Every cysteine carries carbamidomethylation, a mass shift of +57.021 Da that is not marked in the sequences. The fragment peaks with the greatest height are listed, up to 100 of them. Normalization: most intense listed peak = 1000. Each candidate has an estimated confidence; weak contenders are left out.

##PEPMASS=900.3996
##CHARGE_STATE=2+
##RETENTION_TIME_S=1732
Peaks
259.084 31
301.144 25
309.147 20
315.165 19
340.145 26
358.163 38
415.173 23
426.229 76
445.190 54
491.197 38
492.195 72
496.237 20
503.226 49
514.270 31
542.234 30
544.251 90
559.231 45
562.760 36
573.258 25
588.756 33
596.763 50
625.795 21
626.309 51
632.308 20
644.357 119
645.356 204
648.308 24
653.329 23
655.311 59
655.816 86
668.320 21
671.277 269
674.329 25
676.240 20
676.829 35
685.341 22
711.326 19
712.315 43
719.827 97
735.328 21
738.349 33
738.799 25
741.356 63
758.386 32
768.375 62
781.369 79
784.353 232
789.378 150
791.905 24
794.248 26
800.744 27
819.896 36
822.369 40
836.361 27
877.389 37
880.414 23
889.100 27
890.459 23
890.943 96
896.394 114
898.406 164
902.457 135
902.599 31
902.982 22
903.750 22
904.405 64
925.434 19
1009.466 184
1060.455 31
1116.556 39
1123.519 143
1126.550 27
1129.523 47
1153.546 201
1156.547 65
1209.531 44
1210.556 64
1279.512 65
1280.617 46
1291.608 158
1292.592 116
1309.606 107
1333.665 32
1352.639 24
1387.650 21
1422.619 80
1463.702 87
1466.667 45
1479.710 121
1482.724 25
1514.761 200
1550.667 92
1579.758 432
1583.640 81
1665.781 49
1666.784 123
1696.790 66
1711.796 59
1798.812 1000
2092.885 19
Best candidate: MPGQQEPQLNSVEEVD
Reliability: 0.95
Mods: none; Elemental formula: C74H118N20O30S; Monoisotopic mass: 1798.8043 Da; Mass error: -10.9 ppm; Bond coverage: 8 of 15; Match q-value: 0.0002; From protein: Hsp90 chaperone protein kinase-targeting subunit (PDIGIT_LOCUS14216, A0A9W4XRK5); Position in protein: 501-516; Taxon: Periconia digitata; Stretches of unproven order: M1-Q5, P7-Q8, E13-V15
Ions assigned: 491.197 (y4), 1129.523 (y10), 542.234 (b5), 671.277 (b6 +E), 896.394 (b8 +PQ), 1009.466 (b9 +L), 1123.519 (b10 +N), 1210.556 (b11 +S), 1309.606 (b12 +V), 1666.784 (b15 +EEV), 1291.608 (b12-H2O), 1292.592 (b12-NH3), 1550.667 (b14-NH3)

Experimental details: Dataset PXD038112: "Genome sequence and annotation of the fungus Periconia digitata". The sample was taken from Periconia digitata. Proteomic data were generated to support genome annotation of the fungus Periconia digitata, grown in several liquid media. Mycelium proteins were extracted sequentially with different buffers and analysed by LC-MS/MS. Recorded for this sample: strain: Y3 (CNCM I-4278); material: mycelium. Proteolytic enzyme: trypsin. Data acquired on timsTOF Pro.